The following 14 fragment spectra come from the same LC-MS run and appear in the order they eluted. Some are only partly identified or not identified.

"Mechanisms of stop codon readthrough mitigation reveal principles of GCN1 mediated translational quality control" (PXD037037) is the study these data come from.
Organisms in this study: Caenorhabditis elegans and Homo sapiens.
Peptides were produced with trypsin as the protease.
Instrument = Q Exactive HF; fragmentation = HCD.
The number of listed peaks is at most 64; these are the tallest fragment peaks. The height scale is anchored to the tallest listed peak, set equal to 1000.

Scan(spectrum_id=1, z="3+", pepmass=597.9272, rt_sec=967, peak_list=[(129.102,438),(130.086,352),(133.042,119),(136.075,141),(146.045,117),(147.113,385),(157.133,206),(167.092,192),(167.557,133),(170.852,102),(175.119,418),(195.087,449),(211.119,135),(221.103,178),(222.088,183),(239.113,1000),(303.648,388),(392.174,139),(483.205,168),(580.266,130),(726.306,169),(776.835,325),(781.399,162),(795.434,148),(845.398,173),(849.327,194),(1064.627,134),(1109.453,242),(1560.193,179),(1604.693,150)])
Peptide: THTGERPYPC[Carbamidomethyl]AEC[Carbamidomethyl]GR as its M+1 isotope (0.80); or THTGEKPYAC[Carbamidomethyl]SHC[Carbamidomethyl]DK as its M+1 isotope (0.10)
Interpreted peaks, taking the likeliest candidate: 175.119 (y1), 392.174 (y3), 849.327 (y7), 1109.453 (y9), 726.306 (y12++), 776.835 (y13++), 239.113 (b2), 221.103 (b2-H2O), 211.119 (a2), 133.042 (imm C(cam)), 136.075 (imm Y)

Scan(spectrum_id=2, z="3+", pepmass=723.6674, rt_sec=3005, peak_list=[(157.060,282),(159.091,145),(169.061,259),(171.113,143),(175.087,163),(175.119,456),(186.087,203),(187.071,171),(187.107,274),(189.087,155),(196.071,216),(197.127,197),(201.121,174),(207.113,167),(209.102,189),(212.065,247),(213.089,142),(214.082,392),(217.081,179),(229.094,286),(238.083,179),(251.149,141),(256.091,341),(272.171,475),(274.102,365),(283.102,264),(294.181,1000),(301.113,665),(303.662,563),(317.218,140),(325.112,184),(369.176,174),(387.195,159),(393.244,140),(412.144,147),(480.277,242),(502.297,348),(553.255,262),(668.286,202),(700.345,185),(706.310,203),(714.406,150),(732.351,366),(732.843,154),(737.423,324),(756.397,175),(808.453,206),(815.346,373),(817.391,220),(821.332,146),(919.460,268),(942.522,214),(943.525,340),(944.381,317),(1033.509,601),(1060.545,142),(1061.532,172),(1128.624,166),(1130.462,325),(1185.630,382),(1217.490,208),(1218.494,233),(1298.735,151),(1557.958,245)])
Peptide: GSSSSEGLGAQM[Oxidation]DHAGTVSVFK as its M+1 isotope (0.90)
Bond coverage: 8 of 21
Protein match: Uncharacterized protein C19orf47 (C19orf47, Q8N9M1)
Taxon: Homo sapiens
Interpreted peaks: 294.181 (y2), 393.244 (y3), 197.127 (y3++), 480.277 (y4), 737.423 (y7), 808.453 (y8), 1060.545 (y10), 732.351 (y14++), 817.391 (y16++), 700.345 (y14-CH4SO++), 214.082 (b3-H2O), 301.113 (b4-H2O), 815.346 (b10-H2O), 944.381 (b11-NH3), 256.091 (SEG-H2O internal), 274.102 (SEG internal)

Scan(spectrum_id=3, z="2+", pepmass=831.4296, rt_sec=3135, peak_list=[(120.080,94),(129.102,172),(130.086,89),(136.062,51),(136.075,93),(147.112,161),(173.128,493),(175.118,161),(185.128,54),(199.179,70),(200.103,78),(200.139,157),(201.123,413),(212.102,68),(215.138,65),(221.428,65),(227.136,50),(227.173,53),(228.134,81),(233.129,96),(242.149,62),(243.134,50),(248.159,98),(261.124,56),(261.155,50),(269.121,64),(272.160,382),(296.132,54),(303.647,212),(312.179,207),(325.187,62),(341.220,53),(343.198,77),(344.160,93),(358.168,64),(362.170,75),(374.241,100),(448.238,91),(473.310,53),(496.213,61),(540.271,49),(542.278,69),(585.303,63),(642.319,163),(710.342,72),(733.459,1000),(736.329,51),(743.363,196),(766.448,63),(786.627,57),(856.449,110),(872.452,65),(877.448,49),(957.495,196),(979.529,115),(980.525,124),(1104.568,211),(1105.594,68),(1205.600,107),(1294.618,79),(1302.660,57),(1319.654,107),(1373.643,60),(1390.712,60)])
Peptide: SLAANTFTITGHAETK (0.99)
Bond coverage: 13 of 15
Protein match: Transcription factor BTF3 (BTF3, P20290)
Taxon: Homo sapiens
Interpreted peaks: 147.112 (y1), 248.159 (y2), 448.238 (y4), 585.303 (y5), 642.319 (y6), 743.363 (y7), 856.449 (y8), 957.495 (y9), 1104.568 (y10), 1205.600 (y11), 1319.654 (y12), 1390.712 (y13), 201.123 (b2), 272.160 (b3), 343.198 (b4), 129.102 (y1-H2O), 130.086 (y1-NH3), 325.187 (b4-H2O), 540.271 (b6-H2O), 173.128 (a2), 185.128 (LA internal), 215.138 (TI internal), 296.132 (TGH internal), 120.080 (imm F)

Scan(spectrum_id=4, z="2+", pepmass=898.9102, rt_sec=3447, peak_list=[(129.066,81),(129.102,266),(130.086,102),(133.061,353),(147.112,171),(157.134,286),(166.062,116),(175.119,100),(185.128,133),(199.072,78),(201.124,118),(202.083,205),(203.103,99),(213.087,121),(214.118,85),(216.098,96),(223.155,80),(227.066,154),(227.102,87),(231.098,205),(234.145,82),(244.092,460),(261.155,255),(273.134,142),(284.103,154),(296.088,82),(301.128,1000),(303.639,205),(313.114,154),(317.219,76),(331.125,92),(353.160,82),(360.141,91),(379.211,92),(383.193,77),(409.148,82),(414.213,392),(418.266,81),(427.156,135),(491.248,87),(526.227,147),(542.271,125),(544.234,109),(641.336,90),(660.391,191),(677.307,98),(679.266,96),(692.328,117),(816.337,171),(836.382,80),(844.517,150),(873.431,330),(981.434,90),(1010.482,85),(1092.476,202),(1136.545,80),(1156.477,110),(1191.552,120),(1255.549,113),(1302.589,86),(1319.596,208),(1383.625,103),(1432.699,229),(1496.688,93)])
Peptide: unassigned

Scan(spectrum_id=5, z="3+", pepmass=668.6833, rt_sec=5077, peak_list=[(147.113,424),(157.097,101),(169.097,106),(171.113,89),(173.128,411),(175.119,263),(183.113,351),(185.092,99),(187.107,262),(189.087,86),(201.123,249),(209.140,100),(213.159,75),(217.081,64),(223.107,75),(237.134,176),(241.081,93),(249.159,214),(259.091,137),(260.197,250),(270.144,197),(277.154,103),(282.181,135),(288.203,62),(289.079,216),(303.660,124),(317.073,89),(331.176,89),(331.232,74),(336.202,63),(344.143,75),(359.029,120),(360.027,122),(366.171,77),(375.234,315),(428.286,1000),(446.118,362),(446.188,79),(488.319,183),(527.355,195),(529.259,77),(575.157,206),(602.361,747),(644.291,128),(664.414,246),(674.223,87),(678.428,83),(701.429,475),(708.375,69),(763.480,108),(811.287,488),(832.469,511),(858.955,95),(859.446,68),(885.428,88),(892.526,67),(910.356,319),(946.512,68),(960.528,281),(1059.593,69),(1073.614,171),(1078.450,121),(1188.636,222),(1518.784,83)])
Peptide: ISSPTGSK[Carboxymethyl]DLQMVNISLR (0.70); or something unlisted (0.30)
Interpreted peaks: 175.119 (y1), 288.203 (y2), 375.234 (y3), 488.319 (y4), 602.361 (y5), 701.429 (y6), 832.469 (y7), 960.528 (y8), 1073.614 (y9), 1188.636 (y10), 1518.784 (y13), 858.955 (y15++), 201.123 (b2), 183.113 (b2-H2O), 270.144 (b3-H2O), 173.128 (a2), 446.188 (GSK[Carboxymethyl]D internal), 529.259 (PTGSK[Carboxymethyl] internal), 644.291 (PTGSK[Carboxymethyl]D internal)

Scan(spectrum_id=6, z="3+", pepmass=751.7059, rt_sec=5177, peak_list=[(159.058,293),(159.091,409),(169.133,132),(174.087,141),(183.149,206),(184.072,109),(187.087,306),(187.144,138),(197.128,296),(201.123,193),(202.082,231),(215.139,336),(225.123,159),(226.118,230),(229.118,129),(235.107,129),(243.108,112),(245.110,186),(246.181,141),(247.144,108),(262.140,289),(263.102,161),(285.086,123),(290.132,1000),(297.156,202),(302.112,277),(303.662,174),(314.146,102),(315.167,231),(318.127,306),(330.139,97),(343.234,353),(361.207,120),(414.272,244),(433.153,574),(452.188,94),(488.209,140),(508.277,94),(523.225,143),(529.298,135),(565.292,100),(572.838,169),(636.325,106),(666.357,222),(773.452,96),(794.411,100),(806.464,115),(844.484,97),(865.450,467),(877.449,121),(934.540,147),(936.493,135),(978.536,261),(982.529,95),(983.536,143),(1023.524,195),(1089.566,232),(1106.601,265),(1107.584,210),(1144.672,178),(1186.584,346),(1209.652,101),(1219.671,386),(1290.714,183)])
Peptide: MWDLSSNQAIQIAQHDAPVK as its M+1 isotope (0.75); or MWDLSSN[Deamidated]QAIQIAQHDAPVK (0.10); or something unlisted (0.15)
Protein match: mRNA export factor RAE1 (RAE1, P78406)
Taxon: Homo sapiens
Interpreted peaks, taking the likeliest candidate: 246.181 (y2), 343.234 (y3), 414.272 (y4), 529.298 (y5), 666.357 (y6), 794.411 (y7), 865.450 (y8), 978.536 (y9), 1106.601 (y10), 1219.671 (y11), 1290.714 (y12), 318.127 (b2), 433.153 (b3), 1089.566 (y10-NH3), 290.132 (a2), 314.146 (NQA internal), 330.139 (SNQ internal), 452.188 (AQHD internal), 159.091 (imm W)

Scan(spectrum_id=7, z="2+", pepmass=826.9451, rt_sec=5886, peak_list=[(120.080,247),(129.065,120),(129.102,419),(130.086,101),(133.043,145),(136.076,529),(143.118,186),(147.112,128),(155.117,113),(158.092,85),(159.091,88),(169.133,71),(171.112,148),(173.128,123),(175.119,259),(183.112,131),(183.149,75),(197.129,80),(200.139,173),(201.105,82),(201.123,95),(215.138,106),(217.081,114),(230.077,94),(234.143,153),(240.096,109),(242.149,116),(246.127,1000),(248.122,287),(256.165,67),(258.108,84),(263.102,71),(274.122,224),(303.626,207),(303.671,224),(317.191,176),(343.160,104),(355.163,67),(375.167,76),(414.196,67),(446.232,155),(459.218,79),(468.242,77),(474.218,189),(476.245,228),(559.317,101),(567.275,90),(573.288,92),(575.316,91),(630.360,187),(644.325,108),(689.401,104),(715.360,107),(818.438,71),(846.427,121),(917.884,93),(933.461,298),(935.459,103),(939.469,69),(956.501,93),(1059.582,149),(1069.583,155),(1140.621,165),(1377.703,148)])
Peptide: VADNLAIQLAAVTED[Dehydrated]K (0.70); or VADNLAIQLAAVTE[Dehydrated]DK (0.10); or VADNLAIQLAAVT[Dehydrated]EDK (0.05)
Protein match: Interleukin enhancer-binding factor 3 (ILF3, Q12906)
Taxon: Homo sapiens
Interpreted peaks, taking the likeliest candidate: 147.112 (y1), 474.218 (y4), 573.288 (y5), 644.325 (y6), 715.360 (y7), 956.501 (y9), 1069.583 (y10), 1140.621 (y11), 171.112 (b2), 129.102 (y1-H2O), 130.086 (y1-NH3), 355.163 (y3-H2O), 939.469 (y9-NH3), 567.275 (b6-NH3), 143.118 (a2), 818.438 (parent-NH3++)

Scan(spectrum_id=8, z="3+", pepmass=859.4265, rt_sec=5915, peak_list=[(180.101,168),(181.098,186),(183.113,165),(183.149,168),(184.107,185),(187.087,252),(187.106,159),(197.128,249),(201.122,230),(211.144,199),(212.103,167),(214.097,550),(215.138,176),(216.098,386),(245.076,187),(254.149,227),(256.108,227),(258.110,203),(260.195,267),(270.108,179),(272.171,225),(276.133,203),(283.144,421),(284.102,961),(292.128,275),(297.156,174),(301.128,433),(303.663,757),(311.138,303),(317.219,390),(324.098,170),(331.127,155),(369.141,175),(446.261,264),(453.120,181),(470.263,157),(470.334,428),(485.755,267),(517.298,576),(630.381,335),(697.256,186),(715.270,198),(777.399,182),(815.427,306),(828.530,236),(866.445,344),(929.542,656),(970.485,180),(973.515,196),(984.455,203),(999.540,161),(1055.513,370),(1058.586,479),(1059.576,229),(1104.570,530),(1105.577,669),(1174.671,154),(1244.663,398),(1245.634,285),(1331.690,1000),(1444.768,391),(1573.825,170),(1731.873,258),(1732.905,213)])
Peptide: WNTDNTLGTEISWENK[Carbamidomethyl]LAEGLK (0.75); or something unlisted (0.25)
Interpreted peaks: 260.195 (y2), 317.219 (y3), 446.261 (y4), 517.298 (y5), 630.381 (y6), 929.542 (y8), 1058.586 (y9), 1244.663 (y10), 1331.690 (y11), 1444.768 (y12), 1573.825 (y13), 1731.873 (y15), 866.445 (y15++), 973.515 (y17++), 301.128 (b2), 284.102 (b2-NH3), 715.270 (b6-NH3), 258.110 (AEG internal), 331.127 (NTD internal)

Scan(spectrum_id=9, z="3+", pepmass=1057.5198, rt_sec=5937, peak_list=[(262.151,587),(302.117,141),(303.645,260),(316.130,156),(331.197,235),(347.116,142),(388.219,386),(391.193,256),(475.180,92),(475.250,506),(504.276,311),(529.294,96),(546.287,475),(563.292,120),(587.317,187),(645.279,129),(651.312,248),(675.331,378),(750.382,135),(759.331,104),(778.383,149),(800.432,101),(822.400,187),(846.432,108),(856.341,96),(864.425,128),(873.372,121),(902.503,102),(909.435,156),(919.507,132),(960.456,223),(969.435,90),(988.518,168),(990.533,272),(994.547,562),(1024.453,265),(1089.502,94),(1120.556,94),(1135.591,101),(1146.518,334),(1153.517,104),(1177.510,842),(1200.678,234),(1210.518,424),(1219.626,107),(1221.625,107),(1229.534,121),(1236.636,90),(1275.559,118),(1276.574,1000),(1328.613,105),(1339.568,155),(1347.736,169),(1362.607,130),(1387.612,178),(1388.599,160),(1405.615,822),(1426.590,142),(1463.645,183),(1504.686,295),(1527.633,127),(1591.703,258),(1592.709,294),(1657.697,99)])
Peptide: LVSQTGPVHAPIFTMSVEVD[Dehydrated]GNSFEASGPSK (0.85); or something unlisted (0.15)
Bond coverage: 17 of 30
Protein match: Interleukin enhancer-binding factor 3 (ILF3, Q12906)
Taxon: Homo sapiens
Interpreted peaks: 331.197 (y3), 388.219 (y4), 475.250 (y5), 546.287 (y6), 675.331 (y7), 822.400 (y8), 909.435 (y9), 1177.510 (y12), 1276.574 (y13), 1405.615 (y14), 1504.686 (y15), 1591.703 (y16), 529.294 (b5), 919.507 (b9), 990.533 (b10), 1200.678 (b12), 1347.736 (b13), 1387.612 (y14-H2O), 1388.599 (y14-NH3), 988.518 (b19-H2O++), 1592.709 (y16 isotope)

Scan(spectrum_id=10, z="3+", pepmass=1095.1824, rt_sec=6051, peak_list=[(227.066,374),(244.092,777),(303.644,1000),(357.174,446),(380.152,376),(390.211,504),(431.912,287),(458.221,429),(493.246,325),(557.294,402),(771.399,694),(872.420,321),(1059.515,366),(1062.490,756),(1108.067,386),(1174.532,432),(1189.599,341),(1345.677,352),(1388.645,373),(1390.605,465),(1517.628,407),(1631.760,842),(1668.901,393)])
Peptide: DQLVTQLHWQENGPTFSSTPYRYQAC[Carbamidomethyl]R as its M+1 isotope (0.60); or something unlisted (0.40)
Interpreted peaks: 1388.645 (y11), 1174.532 (y19++), 244.092 (b2), 357.174 (b3), 557.294 (b5), 227.066 (b2-NH3)

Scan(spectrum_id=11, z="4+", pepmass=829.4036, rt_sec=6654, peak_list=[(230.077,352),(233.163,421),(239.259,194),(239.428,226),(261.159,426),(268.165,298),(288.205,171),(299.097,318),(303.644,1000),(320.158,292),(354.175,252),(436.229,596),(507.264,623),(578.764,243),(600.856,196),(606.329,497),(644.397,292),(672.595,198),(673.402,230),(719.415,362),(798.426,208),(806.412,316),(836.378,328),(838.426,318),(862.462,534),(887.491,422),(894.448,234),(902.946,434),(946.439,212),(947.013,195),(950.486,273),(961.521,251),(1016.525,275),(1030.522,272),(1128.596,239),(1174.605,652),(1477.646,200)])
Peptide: NDSLYGISN[Deamidated]IDTTIEGTSDDLTVVDAASLRR as its M+2 isotope (0.50); or NDSLYGISNIDTTIEGTSDDLTVVDAASLRR as its M+3 isotope (0.10); or something unlisted (0.40)
Interpreted peaks, taking the likeliest candidate: 673.402 (y6), 887.491 (y8), 600.856 (y11++), 838.426 (y16++), 902.946 (y17++), 1174.605 (y22++), 230.077 (b2), 894.448 (y17-NH3++), 950.486 (y18-H2O++), 299.097 (b3-H2O)

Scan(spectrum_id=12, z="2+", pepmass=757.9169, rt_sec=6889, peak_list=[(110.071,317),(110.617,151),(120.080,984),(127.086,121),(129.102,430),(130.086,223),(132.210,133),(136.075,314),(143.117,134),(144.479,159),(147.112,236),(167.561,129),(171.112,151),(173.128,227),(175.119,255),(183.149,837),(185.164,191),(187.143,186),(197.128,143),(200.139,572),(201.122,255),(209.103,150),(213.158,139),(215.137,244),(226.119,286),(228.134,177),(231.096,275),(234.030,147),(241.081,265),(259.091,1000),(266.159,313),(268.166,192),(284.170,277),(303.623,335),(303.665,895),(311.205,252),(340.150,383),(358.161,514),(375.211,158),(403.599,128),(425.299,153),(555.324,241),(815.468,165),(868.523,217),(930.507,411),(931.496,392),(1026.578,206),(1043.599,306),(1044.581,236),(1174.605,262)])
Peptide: EEVLLDFLSLAHK as its M+1 isotope (0.99)
Bond coverage: 8 of 12
Protein match: BTB/POZ domain-containing protein 9 (BTBD9, Q96Q07)
Taxon: Homo sapiens
Interpreted peaks: 147.112 (y1), 284.170 (y2), 555.324 (y5), 815.468 (y7), 930.507 (y8), 1043.599 (y9), 259.091 (b2), 358.161 (b3), 129.102 (y1-H2O), 130.086 (y1-NH3), 266.159 (y2-H2O), 1026.578 (y9-NH3), 241.081 (b2-H2O), 340.150 (b3-H2O), 231.096 (a2), 110.071 (imm H), 120.080 (imm F)

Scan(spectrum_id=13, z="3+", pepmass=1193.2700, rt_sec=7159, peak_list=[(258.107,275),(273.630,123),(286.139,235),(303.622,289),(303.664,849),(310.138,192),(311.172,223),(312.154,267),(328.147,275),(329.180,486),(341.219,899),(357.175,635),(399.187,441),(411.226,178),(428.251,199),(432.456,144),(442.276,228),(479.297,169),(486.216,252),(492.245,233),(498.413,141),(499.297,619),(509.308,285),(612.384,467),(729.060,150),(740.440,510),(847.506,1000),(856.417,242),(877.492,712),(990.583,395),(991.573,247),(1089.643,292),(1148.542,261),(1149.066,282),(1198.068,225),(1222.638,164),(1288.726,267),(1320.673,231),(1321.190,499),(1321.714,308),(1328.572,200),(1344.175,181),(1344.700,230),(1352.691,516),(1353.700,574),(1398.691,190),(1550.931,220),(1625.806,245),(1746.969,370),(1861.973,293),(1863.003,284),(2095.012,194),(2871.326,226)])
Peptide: QLSPTEAFPVLVGDM[Oxidation]DN[Deamidated]SGSLNAQVIHQLGPGLR (0.65); or QLSPTEAFPVLVGDM[Oxidation]DNSGSLN[Deamidated]AQVIHQLGPGLR (0.20); or something unlisted (0.15)
Protein match: Mitochondrial import receptor subunit TOM40 homolog (TOMM40, O96008)
Taxon: Homo sapiens
Interpreted peaks, taking the likeliest candidate: 442.276 (y4), 499.297 (y5), 612.384 (y6), 740.440 (y7), 877.492 (y8), 990.583 (y9), 1089.643 (y10), 1288.726 (y12), 1746.969 (y17), 1861.973 (y18), 1148.542 (y22++), 1198.068 (y23++), 1352.691 (y26++), 329.180 (b3), 1344.175 (y26-NH3++), 311.172 (b3-H2O), 312.154 (b3-NH3), 856.417 (b8-H2O), 1321.714 (b13-H2O), 286.139 (SPT internal), 310.138 (PTE-H2O internal), 328.147 (PTE internal), 341.219 (QVI internal), 399.187 (PTEA internal)

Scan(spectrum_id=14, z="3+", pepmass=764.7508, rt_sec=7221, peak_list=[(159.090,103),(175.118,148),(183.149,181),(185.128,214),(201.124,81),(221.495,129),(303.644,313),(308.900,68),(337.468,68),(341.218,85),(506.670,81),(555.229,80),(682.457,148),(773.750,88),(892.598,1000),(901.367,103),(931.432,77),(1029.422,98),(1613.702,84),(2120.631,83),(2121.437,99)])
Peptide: QVGPEM[Oxidation]GGEQLGTVPLPILLAR as its M+1 isotope (0.60); or something unlisted (0.40)
Interpreted peaks: 175.118 (y1), 682.457 (y6), 892.598 (y8), 901.367 (b9), 1029.422 (b10), 185.128 (LA internal), 201.124 (TV internal)